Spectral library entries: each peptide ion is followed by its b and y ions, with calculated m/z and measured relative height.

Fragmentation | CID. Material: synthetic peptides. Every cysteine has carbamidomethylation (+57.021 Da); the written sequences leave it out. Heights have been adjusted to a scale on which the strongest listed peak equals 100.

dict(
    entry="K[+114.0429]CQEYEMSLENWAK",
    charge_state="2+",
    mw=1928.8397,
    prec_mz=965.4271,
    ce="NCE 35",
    Mz=[403.176, 404.229, 489.739, 518.272, 531.234, 542.215, 554.261, 585.731, 635.792, 642.273, 647.315, 660.277, 700.314, 706.795, 760.399, 764.343, 823.340, 844.358, 847.431, 856.856, 892.374, 952.383, 978.471, 1083.423, 1107.514, 1170.455, 1270.577, 1283.539, 1399.620, 1412.582, 1526.625, 1527.678, 1687.709, 1712.704, 1783.741],
    y=[32, 17, 3, 38, 15, 1, 3, 7, 1, 10, 54, 40, 3, 5, 42, 2, 39, 13, 100, 13, 16, 22, 64, 44, 74, 16, 74, 33, 39, 33, 15, 48, 14, 12, 9],
    ann=["b2+", "y3+", "y8++", "y4+", "b3+", "b7++", "y9++", "b8++", "y10++", "b9++", "y5+", "b4+", "y11++", "b10++", "y6+", "y12++", "b5+", "y13++", "y7+", "b12++", "b13++", "b6+", "y8+", "b7+", "y9+", "b8+", "y10+", "b9+", "y11+", "b10+", "b11+", "y12+", "y13+", "b12+", "b13+"]
)

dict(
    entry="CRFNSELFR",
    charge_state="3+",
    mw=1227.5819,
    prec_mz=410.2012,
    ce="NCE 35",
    Mz=[175.119, 218.139, 282.661, 289.629, 317.139, 322.187, 326.177, 333.145, 383.198, 397.666, 435.271, 454.208, 456.732, 464.207, 527.742, 534.783, 564.314, 578.250, 651.346, 665.282, 794.325],
    y=[8, 9, 3, 16, 12, 51, 13, 25, 7, 37, 100, 12, 4, 8, 4, 1, 23, 20, 8, 9, 7],
    ann=["y1+", "y3++", "y4++", "b4++", "b2+", "y2+", "y5++", "b5++", "y6++", "b6++", "y3+", "b7++", "y7++", "b3+", "b8++", "y8++", "y4+", "b4+", "y5+", "b5+", "b6+"]
)

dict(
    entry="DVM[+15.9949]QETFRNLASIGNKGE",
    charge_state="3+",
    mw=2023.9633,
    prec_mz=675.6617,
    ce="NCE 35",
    Mz=[205.082, 215.103, 333.177, 362.138, 388.201, 447.220, 490.197, 501.764, 504.241, 512.232, 569.253, 579.815, 617.325, 619.239, 625.795, 653.349, 661.314, 703.873, 704.357, 720.287, 761.372, 768.394, 775.394, 789.883, 832.424, 846.904, 867.355, 888.479, 905.941, 910.952, 939.462, 1002.521, 1023.456, 1137.499, 1250.583],
    y=[1, 1, 2, 2, 2, 12, 2, 3, 99, 4, 17, 5, 31, 7, 65, 12, 100, 7, 80, 2, 25, 3, 30, 19, 8, 3, 3, 4, 13, 6, 50, 2, 2, 2, 2],
    ann=["y2+", "b2+", "y3+", "b3+", "y8++", "y4+", "b4+", "y10++", "y5+", "b8++", "b9++", "y11++", "y6+", "b5+", "b10++", "y12++", "b11++", "y13++", "y7+", "b6+", "b13++", "y14++", "y8+", "b14++", "y15++", "b15++", "b7+", "y9+", "y16++", "b16++", "b17++", "y10+", "b8+", "b9+", "b10+"]
)

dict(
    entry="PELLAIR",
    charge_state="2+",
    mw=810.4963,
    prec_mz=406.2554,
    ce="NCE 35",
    Mz=[175.119, 227.103, 288.203, 340.187, 359.240, 453.271, 472.324, 524.308, 585.408, 637.392, 714.451],
    y=[4, 46, 5, 21, 23, 5, 36, 3, 100, 2, 20],
    ann=["y1+", "b2+", "y2+", "b3+", "y3+", "b4+", "y4+", "b5+", "y5+", "b6+", "y6+"]
)

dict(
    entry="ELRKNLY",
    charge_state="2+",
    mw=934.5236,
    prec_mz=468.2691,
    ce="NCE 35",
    Mz=[182.081, 243.134, 295.165, 321.190, 347.206, 377.732, 399.235, 403.748, 409.208, 527.330, 537.303, 641.373, 693.404, 754.457],
    y=[12, 3, 17, 6, 3, 46, 4, 100, 3, 11, 3, 15, 7, 14],
    ann=["y1+", "b2+", "y2+", "b5++", "y5++", "b6++", "b3+", "y6++", "y3+", "b4+", "y4+", "b5+", "y5+", "b6+"]
)

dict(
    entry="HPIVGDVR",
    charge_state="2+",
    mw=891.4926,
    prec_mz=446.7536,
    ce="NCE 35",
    Mz=[175.119, 235.119, 274.187, 378.224, 389.214, 545.304, 619.320, 658.388, 755.441],
    y=[2, 11, 100, 25, 5, 6, 53, 12, 10],
    ann=["y1+", "b2+", "y2+", "y7++", "y3+", "y5+", "b6+", "y6+", "y7+"]
)

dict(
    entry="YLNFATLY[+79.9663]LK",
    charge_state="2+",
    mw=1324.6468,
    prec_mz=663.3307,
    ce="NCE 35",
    Mz=[260.197, 277.155, 359.183, 391.198, 468.236, 503.227, 525.257, 538.266, 581.799, 609.303, 616.311, 710.351, 717.358, 788.395, 823.435, 935.464, 1049.507, 1066.464, 1162.591, 1179.549],
    y=[9, 33, 2, 29, 2, 52, 22, 24, 11, 28, 37, 9, 89, 98, 9, 52, 100, 13, 3, 10],
    ann=["y2+", "b2+", "y5++", "b3+", "y7++", "y3+", "y8++", "b4+", "y9++", "b5+", "y4+", "b6+", "y5+", "y6+", "b7+", "y7+", "y8+", "b8+", "y9+", "b9+"]
)